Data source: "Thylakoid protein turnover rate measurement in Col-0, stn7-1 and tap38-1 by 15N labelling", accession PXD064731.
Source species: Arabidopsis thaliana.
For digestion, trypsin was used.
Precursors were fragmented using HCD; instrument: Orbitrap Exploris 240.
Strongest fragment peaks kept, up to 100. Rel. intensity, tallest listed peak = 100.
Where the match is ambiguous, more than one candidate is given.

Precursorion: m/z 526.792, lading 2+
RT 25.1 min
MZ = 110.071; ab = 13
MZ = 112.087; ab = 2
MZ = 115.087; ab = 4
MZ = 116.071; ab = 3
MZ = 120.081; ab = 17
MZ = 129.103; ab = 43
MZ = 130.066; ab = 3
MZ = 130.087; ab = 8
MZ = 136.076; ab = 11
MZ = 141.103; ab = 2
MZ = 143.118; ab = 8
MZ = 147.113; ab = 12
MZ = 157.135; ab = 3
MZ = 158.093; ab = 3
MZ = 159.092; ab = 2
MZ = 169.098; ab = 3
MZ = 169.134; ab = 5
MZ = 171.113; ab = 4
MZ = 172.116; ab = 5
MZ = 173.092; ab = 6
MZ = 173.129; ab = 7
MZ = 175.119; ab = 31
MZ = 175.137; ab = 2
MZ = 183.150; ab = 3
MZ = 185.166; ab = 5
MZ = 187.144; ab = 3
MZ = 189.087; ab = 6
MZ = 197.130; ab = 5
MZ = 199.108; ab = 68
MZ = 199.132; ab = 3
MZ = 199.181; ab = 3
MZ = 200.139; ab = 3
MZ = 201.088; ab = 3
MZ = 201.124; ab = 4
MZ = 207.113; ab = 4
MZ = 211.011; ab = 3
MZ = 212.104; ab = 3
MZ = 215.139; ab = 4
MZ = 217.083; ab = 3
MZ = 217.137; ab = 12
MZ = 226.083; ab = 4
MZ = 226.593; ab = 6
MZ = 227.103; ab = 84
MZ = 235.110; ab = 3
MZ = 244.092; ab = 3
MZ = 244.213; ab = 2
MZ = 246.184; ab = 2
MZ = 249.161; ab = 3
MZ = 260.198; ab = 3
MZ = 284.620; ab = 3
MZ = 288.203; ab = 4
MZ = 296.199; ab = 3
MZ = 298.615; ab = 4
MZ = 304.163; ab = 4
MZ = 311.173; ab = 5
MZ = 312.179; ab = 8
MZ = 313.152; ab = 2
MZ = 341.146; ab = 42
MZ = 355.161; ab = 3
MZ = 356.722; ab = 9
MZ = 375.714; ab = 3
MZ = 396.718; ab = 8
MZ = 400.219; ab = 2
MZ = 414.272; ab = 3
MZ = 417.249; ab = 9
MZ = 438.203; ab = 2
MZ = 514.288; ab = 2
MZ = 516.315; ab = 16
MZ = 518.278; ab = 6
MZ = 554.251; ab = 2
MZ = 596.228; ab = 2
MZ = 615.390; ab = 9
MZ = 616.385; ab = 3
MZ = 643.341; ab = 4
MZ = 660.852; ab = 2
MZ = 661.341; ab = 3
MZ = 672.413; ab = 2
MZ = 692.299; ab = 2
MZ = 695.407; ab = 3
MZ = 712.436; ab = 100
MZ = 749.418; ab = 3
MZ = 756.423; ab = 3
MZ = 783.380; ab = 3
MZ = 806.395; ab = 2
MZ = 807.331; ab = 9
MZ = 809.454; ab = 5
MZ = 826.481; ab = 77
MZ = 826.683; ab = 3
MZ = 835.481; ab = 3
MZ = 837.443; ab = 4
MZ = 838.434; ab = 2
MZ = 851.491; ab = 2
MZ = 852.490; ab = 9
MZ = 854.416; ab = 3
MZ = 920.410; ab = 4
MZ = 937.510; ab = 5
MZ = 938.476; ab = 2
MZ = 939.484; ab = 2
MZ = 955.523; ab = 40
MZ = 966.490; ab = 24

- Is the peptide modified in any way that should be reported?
  Modifications to report: none.

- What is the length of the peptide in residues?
  Residue count: 9.

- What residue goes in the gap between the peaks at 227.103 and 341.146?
  For a gap of 114.043, the match is asparagine (N), with residue mass 114.043.

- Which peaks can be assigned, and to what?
  712.436  y6
227.103  b2
826.481  y7
199.108  a2
341.146  b3
955.523  y8
175.119  y1
516.315  y4
615.390  y5
417.249  y3
356.722  y6++
518.278  precursor-NH3++
169.134  int. PV-CO
197.130  int. PV
937.510  y8-H2O
809.454  y7-NH3
311.173  int. NPV
304.163  y2
226.083  int. EN-H2O
158.093  y1-NH3
244.092  int. EN
296.199  int. PVV
695.407  y6-NH3
212.104  int. NP
749.418  b7
112.087  imm. R-NH3
313.152  a3
400.219  y3-NH3
438.203  b4

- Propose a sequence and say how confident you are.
  PENPVVLER (99%)

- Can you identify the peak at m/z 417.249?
  m/z 417.249 is assigned as y3, that is, the last 3 residues (LER), charge 1+.